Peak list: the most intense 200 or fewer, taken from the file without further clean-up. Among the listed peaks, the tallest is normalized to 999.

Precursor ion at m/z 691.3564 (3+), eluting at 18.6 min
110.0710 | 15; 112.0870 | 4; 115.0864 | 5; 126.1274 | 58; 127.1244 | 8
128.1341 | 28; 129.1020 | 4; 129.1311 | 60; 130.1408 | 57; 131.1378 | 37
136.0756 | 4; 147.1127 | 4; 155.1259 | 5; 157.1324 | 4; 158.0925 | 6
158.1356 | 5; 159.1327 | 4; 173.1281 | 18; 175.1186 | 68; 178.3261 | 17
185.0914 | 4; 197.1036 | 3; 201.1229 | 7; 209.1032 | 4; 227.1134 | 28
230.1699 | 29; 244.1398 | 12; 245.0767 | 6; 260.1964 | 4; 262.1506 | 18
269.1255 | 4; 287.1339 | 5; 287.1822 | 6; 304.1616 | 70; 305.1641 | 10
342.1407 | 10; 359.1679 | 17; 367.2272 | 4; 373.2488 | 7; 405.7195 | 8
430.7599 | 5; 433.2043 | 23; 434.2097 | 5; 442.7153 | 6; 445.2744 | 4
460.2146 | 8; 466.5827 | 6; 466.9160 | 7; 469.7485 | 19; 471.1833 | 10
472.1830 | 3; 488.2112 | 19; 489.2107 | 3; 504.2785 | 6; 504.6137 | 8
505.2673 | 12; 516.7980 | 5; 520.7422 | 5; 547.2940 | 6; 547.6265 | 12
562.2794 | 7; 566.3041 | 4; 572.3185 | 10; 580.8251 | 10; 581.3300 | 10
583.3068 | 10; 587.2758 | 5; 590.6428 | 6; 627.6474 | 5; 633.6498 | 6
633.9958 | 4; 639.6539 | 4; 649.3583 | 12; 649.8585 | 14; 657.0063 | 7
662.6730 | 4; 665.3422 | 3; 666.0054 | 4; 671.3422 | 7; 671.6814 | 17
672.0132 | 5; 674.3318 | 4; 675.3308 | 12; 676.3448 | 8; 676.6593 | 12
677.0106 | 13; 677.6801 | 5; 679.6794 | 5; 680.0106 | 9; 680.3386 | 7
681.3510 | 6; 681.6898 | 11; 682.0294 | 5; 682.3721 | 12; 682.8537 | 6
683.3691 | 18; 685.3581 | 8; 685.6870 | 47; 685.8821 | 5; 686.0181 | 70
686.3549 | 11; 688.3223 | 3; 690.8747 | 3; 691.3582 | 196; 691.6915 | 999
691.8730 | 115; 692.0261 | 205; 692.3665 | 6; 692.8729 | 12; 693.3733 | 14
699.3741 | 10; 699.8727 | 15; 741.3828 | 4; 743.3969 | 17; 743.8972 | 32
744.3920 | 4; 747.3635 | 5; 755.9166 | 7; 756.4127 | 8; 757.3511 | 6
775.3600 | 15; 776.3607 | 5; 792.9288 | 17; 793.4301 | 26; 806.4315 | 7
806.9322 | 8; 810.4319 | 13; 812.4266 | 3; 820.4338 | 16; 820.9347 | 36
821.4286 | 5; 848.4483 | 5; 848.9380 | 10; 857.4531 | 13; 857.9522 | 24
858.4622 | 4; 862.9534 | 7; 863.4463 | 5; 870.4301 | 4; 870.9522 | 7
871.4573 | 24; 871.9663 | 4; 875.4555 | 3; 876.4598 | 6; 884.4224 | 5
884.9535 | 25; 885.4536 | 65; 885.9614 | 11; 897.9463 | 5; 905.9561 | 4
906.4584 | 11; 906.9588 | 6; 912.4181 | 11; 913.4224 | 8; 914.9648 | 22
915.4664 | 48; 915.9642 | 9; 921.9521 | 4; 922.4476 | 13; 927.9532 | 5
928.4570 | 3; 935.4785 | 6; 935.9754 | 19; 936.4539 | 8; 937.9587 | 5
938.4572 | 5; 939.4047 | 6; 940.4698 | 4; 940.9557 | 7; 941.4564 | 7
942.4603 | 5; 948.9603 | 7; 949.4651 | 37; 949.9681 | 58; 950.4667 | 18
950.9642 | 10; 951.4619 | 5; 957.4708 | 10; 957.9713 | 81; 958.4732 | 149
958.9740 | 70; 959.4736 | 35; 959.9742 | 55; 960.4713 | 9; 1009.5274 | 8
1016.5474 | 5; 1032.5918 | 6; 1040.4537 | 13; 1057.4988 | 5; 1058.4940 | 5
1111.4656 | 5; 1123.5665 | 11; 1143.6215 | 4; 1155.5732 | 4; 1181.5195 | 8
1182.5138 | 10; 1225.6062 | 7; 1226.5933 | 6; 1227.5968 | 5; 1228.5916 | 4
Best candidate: SRDEVTSHQK[TMT6plex]LEEER (99%)
Cleavages seen: 13 of 14
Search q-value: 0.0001
Taxon: Homo sapiens
Neutral mass: 2071.047 Da
Order taken from the database: S1-R2
Fragment ions: parent 3+ (691.3582), parent-NH3 3+ 13C (686.0181), y2 (304.1616), y1 (175.1186), reporter ion (129.1311), b14 2+ 13C (949.9681), reporter ion (126.1274), reporter ion (130.1408), y13 2+ 13C (915.4664), parent-NH3 3+ (685.6870), reporter ion (131.1378), b14 2+ (949.4651), tag ion (230.1699), reporter ion (128.1341), b2-NH3 (227.1134), y11 2+ 13C (793.4301), b13 2+ (884.9535), y12 2+ 13C (857.9522), y3 (433.2043), y13 2+ (914.9648), b4 (488.2112), b14 2+ 13C2 (950.4667), y10 2+ (743.3969), y11 2+ (792.9288), b3 (359.1679), b12 2+ (820.4338), b7 (775.3600), b10 2+ 13C (699.8727), imm(H) (110.0710), y8 2+ 13C (649.8585), y12 2+ (857.4531), y8 2+ (649.3583), y5 (675.3308), b2 (244.1398), parent-NH3 3+ 13C2 (686.3549), b8 (912.4181), y13-NH3 2+ (906.4584), b14 2+ 13C3 (950.9642), y2 13C (305.1641), b4-NH3 (471.1833), b10 2+ (699.3741), y12-NH3 2+ (848.9380), y7-NH3 2+ (572.3185), y7 2+ 13C (581.3300), b3-NH3 (342.1407), y7 2+ (580.8251), y13 2+ 13C2 (915.9642), reporter ion (127.1244), b11 2+ 13C (756.4127), parent-H2O 3+ (685.3581), b8 13C (913.4224), a4 (460.2146), b14-NH3 2+ (940.9557), b11 2+ (755.9166), b14-NH3 2+ 13C (941.4564), b7-H2O (757.3511), y13-NH3 2+ 13C (906.9588), y6 (1032.5918), y1-NH3 (158.0925), b5 (587.2758), y12-H2O 2+ (848.4483), y3 13C (434.2097), b7 13C (776.3607), y2-NH3 (287.1339), a7 (747.3635), y6 2+ (516.7980), b9 2+ (520.7422), a8 (884.4224), y7-NH3 (1143.6215), b14-H2O 2+ (940.4698), y13-H2O 2+ (905.9561), imm(R-NH3) (112.0870), b6 (688.3223), b4-NH3 13C (472.1830), b4 13C (489.2107)

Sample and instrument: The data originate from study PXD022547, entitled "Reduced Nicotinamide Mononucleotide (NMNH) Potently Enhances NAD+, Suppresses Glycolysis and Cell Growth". The sample material stems from Homo sapiens. The sample: material: cultured cells. Digestion was done with trypsin. Mass spectrometer: Orbitrap Fusion Lumos. Fragmentation method: HCD.